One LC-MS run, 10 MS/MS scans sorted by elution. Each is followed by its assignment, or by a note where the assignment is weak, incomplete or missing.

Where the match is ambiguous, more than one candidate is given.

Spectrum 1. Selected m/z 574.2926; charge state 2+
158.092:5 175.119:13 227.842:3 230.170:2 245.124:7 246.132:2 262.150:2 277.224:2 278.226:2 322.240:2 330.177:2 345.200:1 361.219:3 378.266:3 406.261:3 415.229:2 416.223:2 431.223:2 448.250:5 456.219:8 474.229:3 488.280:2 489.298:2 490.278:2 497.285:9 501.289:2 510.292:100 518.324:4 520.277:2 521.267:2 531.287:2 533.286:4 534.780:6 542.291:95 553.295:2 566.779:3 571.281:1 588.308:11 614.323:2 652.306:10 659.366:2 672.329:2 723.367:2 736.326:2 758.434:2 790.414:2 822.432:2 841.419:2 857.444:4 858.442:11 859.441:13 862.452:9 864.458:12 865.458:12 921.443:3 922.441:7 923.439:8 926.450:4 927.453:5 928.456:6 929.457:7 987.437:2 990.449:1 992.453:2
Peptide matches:
* (tmtpro)-TM(ox)M(ox)SVSR | 0.90
Modified residues: a TMTpro tag on the N-terminus, oxidation on M2 and oxidation on M3; Molecular formula: C39[13C]7H83N11[15N]2O16S2; Intensity explained: 33%; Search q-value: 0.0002; Protein: Nuclear nucleic acid-binding protein C1D (C1D, Q13901)
Annotated peaks: {"158.09": "y_1-NH3", "175.12": "y_1", "245.12": "y_2-NH3", "262.15": "y_2", "361.22": "y_3", "378.27": "a_1", "406.26": "b_1", "431.22": "y_4-NH3", "448.25": "y_4", "489.30": "b_2-CH4SO", "531.29": "y_5-CH4SO", "542.29": "p-CH4SO^2", "553.30": "b_2", "672.33": "a_3", "723.37": "b_4-CH4SO", "822.43": "b_5-CH4SO"}

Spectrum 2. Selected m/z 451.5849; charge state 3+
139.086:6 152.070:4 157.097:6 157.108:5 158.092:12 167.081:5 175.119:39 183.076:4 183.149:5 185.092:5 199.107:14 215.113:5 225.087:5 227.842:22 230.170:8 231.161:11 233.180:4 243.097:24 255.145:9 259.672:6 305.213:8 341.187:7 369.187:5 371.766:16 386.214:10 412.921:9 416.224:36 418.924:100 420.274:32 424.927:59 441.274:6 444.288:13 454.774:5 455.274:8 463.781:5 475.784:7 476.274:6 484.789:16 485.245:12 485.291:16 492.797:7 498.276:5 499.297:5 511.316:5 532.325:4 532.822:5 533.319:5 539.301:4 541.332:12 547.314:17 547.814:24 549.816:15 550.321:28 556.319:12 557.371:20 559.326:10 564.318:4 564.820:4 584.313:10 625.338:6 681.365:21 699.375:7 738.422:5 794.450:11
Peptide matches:
* (tmtpro)-RLPVS(ph)PSGR | 0.99
Modified residues: a TMTpro tag on the N-terminus and phosphorylation on S5; Molecular formula: C49[13C]7H99N16[15N]2O18P; Intensity explained: 40%; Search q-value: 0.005; Protein: Ankyrin-2 (ANK2, Q01484)
Annotated peaks: {"157.11": "y_1-H2O", "158.09": "y_1-NH3", "175.12": "y_1", "215.11": "y_2-NH3", "231.16": "b_1^2", "305.21": "tag ion", "341.19": "y_7-H3PO4^2", "416.22": "y_4", "418.92": "p-H3PO4^3", "420.27": "b_5-H3PO4^2", "485.25": "y_5-H3PO4", "557.37": "b_2-NH3", "584.31": "y_6-H3PO4", "681.37": "y_7-H3PO4", "794.45": "y_8-H3PO4"}

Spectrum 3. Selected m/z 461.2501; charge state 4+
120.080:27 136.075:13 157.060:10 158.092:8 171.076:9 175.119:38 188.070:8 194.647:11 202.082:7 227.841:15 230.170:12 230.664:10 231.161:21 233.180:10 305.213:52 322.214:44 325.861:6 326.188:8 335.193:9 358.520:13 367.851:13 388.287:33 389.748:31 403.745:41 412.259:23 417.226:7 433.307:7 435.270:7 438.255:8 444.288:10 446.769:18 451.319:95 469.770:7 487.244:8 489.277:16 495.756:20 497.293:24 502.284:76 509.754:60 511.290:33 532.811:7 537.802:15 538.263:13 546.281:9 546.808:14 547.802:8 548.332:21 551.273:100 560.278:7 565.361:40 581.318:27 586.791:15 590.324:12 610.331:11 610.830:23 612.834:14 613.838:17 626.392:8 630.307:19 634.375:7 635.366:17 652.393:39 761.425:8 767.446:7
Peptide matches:
* (tmtpro)-RLS(ph)YNTASNK(tmtpro) | 0.99
Modified residues: a TMTpro tag on the N-terminus, phosphorylation on S3 and a TMTpro tag on K10; Molecular formula: C64[13C]14H131N18[15N]4O26P; Intensity explained: 50%; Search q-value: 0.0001; Protein: Large ribosomal subunit protein eL34 (RPL34, P49207)
Annotated peaks: {"136.08": "Y immonium", "202.08": "internal SN", "231.16": "b_1^2", "305.21": "tag ion", "322.21": "b_3-H3PO4^2", "403.75": "b_4-H3PO4^2", "433.31": "y_1-H2O", "451.32": "y_1", "509.75": "b_5^2", "511.29": "b_6-H3PO4^2", "546.81": "b_7-H3PO4^2", "548.33": "y_2-NH3", "551.27": "b_6-H2O^2", "560.28": "b_6^2", "565.36": "y_2", "586.79": "b_7-H2O^2", "590.32": "b_8-H3PO4^2", "630.31": "b_8-H2O^2", "635.37": "y_3-NH3", "652.39": "y_3"}

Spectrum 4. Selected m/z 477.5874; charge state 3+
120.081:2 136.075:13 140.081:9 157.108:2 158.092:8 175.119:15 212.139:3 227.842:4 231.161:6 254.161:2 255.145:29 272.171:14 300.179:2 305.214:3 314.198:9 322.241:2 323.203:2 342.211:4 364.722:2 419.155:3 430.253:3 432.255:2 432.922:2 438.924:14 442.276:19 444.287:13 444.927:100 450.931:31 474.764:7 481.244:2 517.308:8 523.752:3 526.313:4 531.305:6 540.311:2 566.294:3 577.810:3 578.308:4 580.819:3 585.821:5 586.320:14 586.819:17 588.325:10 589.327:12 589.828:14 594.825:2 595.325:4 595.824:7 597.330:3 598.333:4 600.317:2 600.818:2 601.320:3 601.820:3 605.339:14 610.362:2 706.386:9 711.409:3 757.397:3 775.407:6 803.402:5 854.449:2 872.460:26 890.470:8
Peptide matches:
* (tmtpro)-RPS(ph)TYGIPR | 0.98
Modified residues: a TMTpro tag on the N-terminus and phosphorylation on S3; Molecular formula: C54[13C]7H101N16[15N]2O19P; Intensity explained: 54%; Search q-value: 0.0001; Protein: General transcription factor II-I (GTF2I, P78347)
Annotated peaks: {"136.08": "Y immonium", "157.11": "y_1-H2O", "158.09": "y_1-NH3", "175.12": "y_1", "231.16": "b_1^2", "254.16": "y_2-H2O", "255.15": "y_2-NH3", "272.17": "y_2", "305.21": "tag ion", "314.20": "b_3-H3PO4^2", "364.72": "b_4-H3PO4^2", "442.28": "y_4", "444.93": "p-H3PO4^3", "474.76": "b_6-H3PO4^2", "523.75": "b_6^2", "531.31": "b_7-H3PO4^2", "605.34": "y_5", "706.39": "y_6", "775.41": "y_7-H3PO4", "872.46": "y_8-H3PO4"}

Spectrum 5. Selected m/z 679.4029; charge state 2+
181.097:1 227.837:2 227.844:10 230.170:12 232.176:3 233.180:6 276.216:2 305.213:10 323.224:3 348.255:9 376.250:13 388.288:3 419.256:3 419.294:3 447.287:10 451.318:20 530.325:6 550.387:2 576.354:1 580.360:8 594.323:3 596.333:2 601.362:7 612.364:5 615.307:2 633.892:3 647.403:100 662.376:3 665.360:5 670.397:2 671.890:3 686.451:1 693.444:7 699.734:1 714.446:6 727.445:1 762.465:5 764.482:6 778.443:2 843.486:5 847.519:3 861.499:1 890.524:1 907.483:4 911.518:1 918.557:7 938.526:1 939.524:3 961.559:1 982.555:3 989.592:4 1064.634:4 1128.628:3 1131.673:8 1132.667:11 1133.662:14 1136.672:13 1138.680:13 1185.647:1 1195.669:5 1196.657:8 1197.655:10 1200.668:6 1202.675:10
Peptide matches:
* (tmtpro)-AAM(ox)ALEK(tmtpro) | 0.99
Modified residues: a TMTpro tag on the N-terminus, oxidation on M3 and a TMTpro tag on K7; Molecular formula: C47[13C]14H106N10[15N]4O17S; Intensity explained: 55%; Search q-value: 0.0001; Protein: Ferritin light chain (FTL, P02792)
Annotated peaks: {"305.21": "tag ion", "348.26": "a_1", "376.25": "b_1", "419.29": "a_2", "447.29": "b_2", "451.32": "y_1", "530.33": "b_3-CH4SO", "580.36": "y_2", "594.32": "b_3", "601.36": "b_4-CH4SO", "647.40": "p-CH4SO^2", "665.36": "b_4", "670.40": "p-H2O^2", "693.44": "y_3", "714.45": "b_5-CH4SO", "764.48": "y_4", "778.44": "b_5", "843.49": "b_6-CH4SO", "847.52": "y_5-CH4SO", "907.48": "b_6", "911.52": "y_5", "918.56": "y_6-CH4SO", "982.56": "y_6"}

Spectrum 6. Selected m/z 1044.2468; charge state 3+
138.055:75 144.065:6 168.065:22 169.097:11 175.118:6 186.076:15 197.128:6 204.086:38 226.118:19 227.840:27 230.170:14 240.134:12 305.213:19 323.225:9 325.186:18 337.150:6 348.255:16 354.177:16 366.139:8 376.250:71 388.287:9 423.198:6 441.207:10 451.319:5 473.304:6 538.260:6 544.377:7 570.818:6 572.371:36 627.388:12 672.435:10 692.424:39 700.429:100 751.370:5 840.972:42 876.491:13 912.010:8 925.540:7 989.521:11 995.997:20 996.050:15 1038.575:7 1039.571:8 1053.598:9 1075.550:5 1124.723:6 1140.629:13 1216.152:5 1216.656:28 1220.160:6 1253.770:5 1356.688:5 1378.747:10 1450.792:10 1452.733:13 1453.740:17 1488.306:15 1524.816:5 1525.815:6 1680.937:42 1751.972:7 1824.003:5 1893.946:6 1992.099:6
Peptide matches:
* (tmtpro)-APVQPQQSPAAAPGGTDEK(tmtpro)PSGK(tmtpro) | 0.99
Modified residues: a TMTpro tag on the N-terminus, a TMTpro tag on K19 and a TMTpro tag on K23; Molecular formula: C118[13C]21H227N31[15N]6O43; Intensity explained: 60%; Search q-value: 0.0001; Protein: 26S proteasome non-ATPase regulatory subunit 2 (PSMD2, Q13200)
Annotated peaks: {"169.10": "internal PA", "197.13": "internal PV", "226.12": "internal QP", "240.13": "internal PAA", "305.21": "tag ion", "325.19": "internal PVQ", "348.26": "a_1", "354.18": "internal QPQ", "376.25": "b_1", "441.21": "internal PQQS", "451.32": "y_1", "473.30": "b_2", "538.26": "internal PQQSP", "544.38": "a_3", "572.37": "b_3", "627.39": "y_6^2", "672.44": "a_4", "692.42": "y_4", "700.43": "b_4", "840.97": "y_11^2", "876.49": "y_12^2", "912.01": "y_13^2", "925.54": "b_6", "996.05": "y_15^2", "1038.58": "p-NH3^3", "1039.57": "y_16^2", "1053.60": "b_7", "1124.72": "y_5", "1140.63": "b_8", "1216.15": "y_19^2", "1220.16": "b_19^2", "1253.77": "y_6", "1450.79": "b_12", "1680.94": "y_11", "1751.97": "y_12"}

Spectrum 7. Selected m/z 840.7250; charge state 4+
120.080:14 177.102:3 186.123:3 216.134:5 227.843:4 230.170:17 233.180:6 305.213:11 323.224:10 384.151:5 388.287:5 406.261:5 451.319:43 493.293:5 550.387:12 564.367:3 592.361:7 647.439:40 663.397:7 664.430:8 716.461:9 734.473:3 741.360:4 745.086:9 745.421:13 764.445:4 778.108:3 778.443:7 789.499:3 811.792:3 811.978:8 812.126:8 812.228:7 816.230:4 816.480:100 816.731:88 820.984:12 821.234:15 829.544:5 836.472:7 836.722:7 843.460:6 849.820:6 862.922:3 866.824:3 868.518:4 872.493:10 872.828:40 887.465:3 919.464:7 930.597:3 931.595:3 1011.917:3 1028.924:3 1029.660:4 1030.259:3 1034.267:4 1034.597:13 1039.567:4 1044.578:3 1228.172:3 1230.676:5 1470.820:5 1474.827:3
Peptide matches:
* (tmtpro)-TSVATSTEGK(tmtpro)DK(tmtpro)DVTLS(ph)PVK(tmtpro) | 0.90
* (tmtpro)-TSVATSTEGK(tmtpro)DK(tmtpro)DVT(ph)LSPVK(tmtpro) | 0.05
The peaks do not settle the modification site.
Modified residues: a TMTpro tag on the N-terminus, a TMTpro tag on K10, a TMTpro tag on K12, phosphorylation on S17 and a TMTpro tag on K20; Molecular formula: C119[13C]28H252N27[15N]8O49P; Intensity explained: 34%; Protein: Biorientation of chromosomes in cell division protein 1-like 1 (BOD1L1, Q8NFC6)
Annotated peaks (first sequence): {"305.21": "tag ion", "406.26": "b_1", "451.32": "y_1", "493.29": "b_2", "550.39": "y_2", "564.37": "a_3", "592.36": "b_3", "647.44": "y_3", "663.40": "b_4", "716.46": "y_4-H3PO4", "745.09": "b_13^3", "745.42": "b_13^3 iso1", "764.45": "b_5", "778.11": "b_14^3", "778.44": "b_14^3 iso1", "811.79": "b_15^3", "812.13": "b_15^3 iso1", "816.23": "p-H3PO4^4", "829.54": "y_5-H3PO4", "836.47": "p-NH3^4", "836.72": "p-NH3^4 iso1", "843.46": "b_11^2", "930.60": "y_6-H3PO4", "931.60": "y_6-H3PO4 iso1", "1029.66": "y_7-H3PO4"}

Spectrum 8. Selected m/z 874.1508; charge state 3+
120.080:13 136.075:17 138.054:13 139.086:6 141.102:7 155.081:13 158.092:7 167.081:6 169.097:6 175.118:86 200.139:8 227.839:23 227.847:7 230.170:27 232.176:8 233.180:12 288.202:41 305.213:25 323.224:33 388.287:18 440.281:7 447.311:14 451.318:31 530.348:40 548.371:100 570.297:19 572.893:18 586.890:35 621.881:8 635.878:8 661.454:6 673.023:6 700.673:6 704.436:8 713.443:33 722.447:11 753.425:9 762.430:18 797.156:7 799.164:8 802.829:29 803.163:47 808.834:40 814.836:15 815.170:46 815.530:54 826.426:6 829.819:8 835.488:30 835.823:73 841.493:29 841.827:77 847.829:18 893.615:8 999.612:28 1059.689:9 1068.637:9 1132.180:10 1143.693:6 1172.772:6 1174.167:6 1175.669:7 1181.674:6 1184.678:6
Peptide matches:
* (tmtpro)-K(tmtpro)RPS(ph)LPSS(ph)PSPGLPK(tmtpro) | 0.90
* (tmtpro)-K(tmtpro)RPS(ph)LPS(ph)SPSPGLPK(tmtpro) | 0.10
The peaks do not settle the modification site.
Modified residues: a TMTpro tag on the N-terminus, a TMTpro tag on K1, phosphorylation on S4, phosphorylation on S8 and a TMTpro tag on K15; Molecular formula: C93[13C]21H195N23[15N]6O35P2; Intensity explained: 37%; Protein: Transforming growth factor beta-1-induced transcript 1 protein (TGFB1I1, O43294)
Annotated peaks (first sequence): {"305.21": "tag ion", "447.31": "b_2^2", "451.32": "y_1", "530.35": "b_4-H3PO4^2", "548.37": "y_2", "586.89": "b_5-H3PO4^2", "635.88": "b_5^2", "661.45": "y_3", "762.43": "b_8-H3PO4^2", "815.53": "y_5", "841.49": "p-H3PO4^3", "841.83": "p-H3PO4^3 iso1", "893.62": "b_2", "999.61": "y_7", "1059.69": "b_4-H3PO4", "1068.64": "y_8-H3PO4", "1172.77": "b_5-H3PO4"}

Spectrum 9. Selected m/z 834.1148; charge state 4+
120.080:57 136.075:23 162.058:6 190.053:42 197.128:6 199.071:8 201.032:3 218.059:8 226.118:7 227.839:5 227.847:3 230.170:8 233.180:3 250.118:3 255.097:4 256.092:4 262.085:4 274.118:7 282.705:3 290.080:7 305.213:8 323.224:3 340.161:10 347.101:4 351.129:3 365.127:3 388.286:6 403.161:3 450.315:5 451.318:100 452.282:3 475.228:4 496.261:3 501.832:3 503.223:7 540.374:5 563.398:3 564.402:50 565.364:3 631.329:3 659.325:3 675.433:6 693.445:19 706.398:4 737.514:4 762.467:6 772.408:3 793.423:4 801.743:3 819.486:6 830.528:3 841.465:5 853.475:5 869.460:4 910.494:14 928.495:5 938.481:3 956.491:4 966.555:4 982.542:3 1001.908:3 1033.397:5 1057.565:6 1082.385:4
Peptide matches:
* (ac)-MEDSMDMDMS(ph)PLRPQNYLFGC(cam)ELK(tmtpro) | 0.70
* (ac)-MEDS(ph)MDMDMSPLRPQNYLFGC(cam)ELK(tmtpro) | 0.15
The peaks do not settle the modification site.
Protein: Nucleophosmin (NPM1, P06748)
Annotated peaks (first sequence): {"120.08": "F immonium", "136.08": "Y immonium", "218.06": "internal GC(cam)", "226.12": "internal PQ", "262.09": "internal C(cam)E-CO", "282.71": "y_2^2", "290.08": "internal C(cam)E", "305.21": "tag ion", "340.16": "internal PQN", "347.10": "internal GC(cam)E", "365.13": "internal FGC(cam)", "403.16": "internal C(cam)EL", "451.32": "y_1", "496.26": "internal RPQN", "503.22": "internal PQNY", "564.40": "y_2", "675.43": "y_3-H2O", "693.45": "y_3", "706.40": "internal PLRPQN", "853.48": "y_4", "910.49": "y_5", "1057.57": "y_6", "1082.39": "b_17^2"}

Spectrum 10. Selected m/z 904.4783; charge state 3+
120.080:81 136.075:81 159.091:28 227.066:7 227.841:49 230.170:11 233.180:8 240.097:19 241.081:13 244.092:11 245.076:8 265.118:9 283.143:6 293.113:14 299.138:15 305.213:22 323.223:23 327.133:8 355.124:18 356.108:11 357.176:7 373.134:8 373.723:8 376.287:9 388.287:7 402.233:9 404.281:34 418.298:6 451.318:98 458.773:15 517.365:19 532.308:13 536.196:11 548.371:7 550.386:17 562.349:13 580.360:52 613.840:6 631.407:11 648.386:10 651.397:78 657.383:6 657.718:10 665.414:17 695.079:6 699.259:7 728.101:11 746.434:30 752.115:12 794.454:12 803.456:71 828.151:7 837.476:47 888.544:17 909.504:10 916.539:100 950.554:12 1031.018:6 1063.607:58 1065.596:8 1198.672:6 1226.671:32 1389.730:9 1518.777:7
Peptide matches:
* (tmtpro)-VINDGLFYYEQDLWAEK(tmtpro) | 0.99
Modified residues: a TMTpro tag on the N-terminus and a TMTpro tag on K17; Molecular formula: C115[13C]14H189N23[15N]4O36; Intensity explained: 74%; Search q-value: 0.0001; Protein: La-related protein 1 (LARP1, Q6PKG0)
Annotated peaks: {"120.08": "F immonium", "136.08": "Y immonium", "159.09": "W immonium", "244.09": "internal QD", "265.12": "internal YE-CO", "293.11": "internal YE", "299.14": "internal YY-CO", "305.21": "tag ion", "327.13": "internal YY", "355.12": "internal EQD-H2O", "357.18": "internal QDL", "373.13": "internal EQD", "376.29": "a_1", "404.28": "b_1", "451.32": "y_1", "517.37": "b_2", "536.20": "internal YEQD", "562.35": "y_2-H2O", "580.36": "y_2", "631.41": "b_3", "651.40": "y_3", "746.43": "b_4", "803.46": "b_5", "837.48": "y_4", "888.54": "a_6", "916.54": "b_6", "950.55": "y_5", "1063.61": "b_7", "1065.60": "y_6", "1198.67": "a_8", "1226.67": "b_8", "1389.73": "b_9", "1518.78": "b_10"}

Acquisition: Source organism: Homo sapiens. The sample: method: TMTpro 18-plex, Orbitrap HCD MS2. Proteolytic enzyme: trypsin. MS2 fragmentation method: HCD.